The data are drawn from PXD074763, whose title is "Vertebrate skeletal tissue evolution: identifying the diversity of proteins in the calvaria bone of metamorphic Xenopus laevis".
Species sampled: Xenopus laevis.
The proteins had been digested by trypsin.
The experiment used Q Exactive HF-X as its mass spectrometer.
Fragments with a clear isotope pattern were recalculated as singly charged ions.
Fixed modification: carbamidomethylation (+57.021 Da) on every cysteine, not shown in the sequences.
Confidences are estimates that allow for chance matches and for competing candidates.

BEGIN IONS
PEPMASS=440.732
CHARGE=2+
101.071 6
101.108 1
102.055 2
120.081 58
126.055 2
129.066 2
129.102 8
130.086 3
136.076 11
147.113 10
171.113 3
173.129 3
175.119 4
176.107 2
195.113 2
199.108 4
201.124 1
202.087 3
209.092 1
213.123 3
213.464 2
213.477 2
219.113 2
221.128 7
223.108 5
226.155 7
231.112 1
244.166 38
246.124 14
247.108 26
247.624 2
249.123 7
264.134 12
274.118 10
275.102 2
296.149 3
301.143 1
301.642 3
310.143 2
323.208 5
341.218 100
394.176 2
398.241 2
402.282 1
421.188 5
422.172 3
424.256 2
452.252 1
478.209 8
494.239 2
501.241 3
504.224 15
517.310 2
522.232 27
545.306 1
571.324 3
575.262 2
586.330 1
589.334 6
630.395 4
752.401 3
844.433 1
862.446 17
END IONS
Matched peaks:
147.11 → y1 +K
244.17 → y2 +P
341.22 → y3 +P
589.33 → y5 +FT
752.40 → y6 +Y
129.10 → y1-H2O
130.09 → y1-NH3
226.16 → y2-H2O
323.21 → y3-H2O
424.26 → y4-H2O
213.12 → y4-NH3^2
571.32 → y5-H2O
274.12 → b2-H2O
275.10 → b2-NH3
421.19 → b3-H2O
422.17 → b3-NH3
522.23 → b4-H2O
101.07 → a1
264.13 → a2
171.11 → internal TP-CO
195.11 → internal PP
199.11 → internal TP
221.13 → internal FT-CO
231.11 → internal FT-H2O
249.12 → internal FT
101.11 → immonium K
120.08 → immonium F
136.08 → immonium Y
Assignment: QYFTPPK (secure, 99%)
Calculated monoisotopic mass: 879.4491 Da | Matched intensity: 71% | Bond coverage: 5 of 6 | Neutral mass: 879.449 Da | Order not shown by the fragments: F3-T4